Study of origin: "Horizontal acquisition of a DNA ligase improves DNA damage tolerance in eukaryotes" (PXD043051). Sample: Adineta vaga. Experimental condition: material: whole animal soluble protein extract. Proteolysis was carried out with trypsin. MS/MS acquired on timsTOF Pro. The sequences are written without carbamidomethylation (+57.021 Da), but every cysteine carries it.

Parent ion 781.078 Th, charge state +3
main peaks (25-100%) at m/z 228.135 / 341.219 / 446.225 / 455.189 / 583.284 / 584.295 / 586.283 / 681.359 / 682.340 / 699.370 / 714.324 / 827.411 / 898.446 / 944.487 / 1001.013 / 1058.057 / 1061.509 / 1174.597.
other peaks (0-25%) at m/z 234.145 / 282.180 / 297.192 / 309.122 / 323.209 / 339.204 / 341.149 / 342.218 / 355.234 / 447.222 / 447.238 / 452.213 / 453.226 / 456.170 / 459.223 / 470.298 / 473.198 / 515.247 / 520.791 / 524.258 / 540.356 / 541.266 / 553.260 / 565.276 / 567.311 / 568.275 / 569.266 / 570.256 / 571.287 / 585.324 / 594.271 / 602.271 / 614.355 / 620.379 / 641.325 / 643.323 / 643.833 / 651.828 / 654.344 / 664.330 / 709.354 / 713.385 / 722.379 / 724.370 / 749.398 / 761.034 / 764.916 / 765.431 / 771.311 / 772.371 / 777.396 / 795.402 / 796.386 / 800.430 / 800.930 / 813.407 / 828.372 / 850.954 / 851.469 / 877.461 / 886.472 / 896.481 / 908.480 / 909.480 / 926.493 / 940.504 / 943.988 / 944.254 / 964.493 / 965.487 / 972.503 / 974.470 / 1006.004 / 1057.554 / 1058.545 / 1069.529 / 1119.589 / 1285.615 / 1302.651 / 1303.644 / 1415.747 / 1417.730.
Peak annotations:
234.15: y(2) +SK
446.23: y(4) +PD
583.28: y(5) +H
714.32: y(6) +M
827.41: y(7) +I
898.45: y(8) +A
1061.51: y(9) +Y
1174.60: y(10) +L
1302.65: y(11) +Q
651.83: y(11)²⁺
1415.75: y(12) +L
764.92: y(13)²⁺ +L
800.43: y(14)²⁺ +A
850.95: y(15)²⁺ +T
886.47: y(16)²⁺ +A
943.99: y(17)²⁺ +D
1001.01: y(18)²⁺ +N
1057.55: y(19)²⁺ +I
228.14: b(2) +NL
341.22: b(3) +I
641.33: b(6) +NDA
813.41: b(8) +TA
926.49: b(9) +L
565.28: y(5)-H2O
1285.62: y(11)-NH3
643.32: y(11)-NH3²⁺
699.37: y(12)-H2O²⁺
877.46: y(16)-H2O²⁺
323.21: b(3)-H2O
553.26: b(5)-NH3
724.37: b(7)-H2O
795.40: b(8)-H2O
796.39: b(8)-NH3
908.48: b(9)-H2O
909.48: b(9)-NH3
355.23: internal LLQ
453.23: internal AIMH
800.93: y(14)²⁺ 13C
944.49: y(17)²⁺ 13C
1058.06: y(19)²⁺ 13C
1303.64: y(11) 13C
Ranked matches: {"NLINDATALLQLYAIMHPDSK": "99%"}
Molecular formula: C104H169N27O32S
Matched intensity: 59%
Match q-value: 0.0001
Source protein: Mitochondrial ribosomal protein s22 (B2ZF76)
Protein positions: 260-280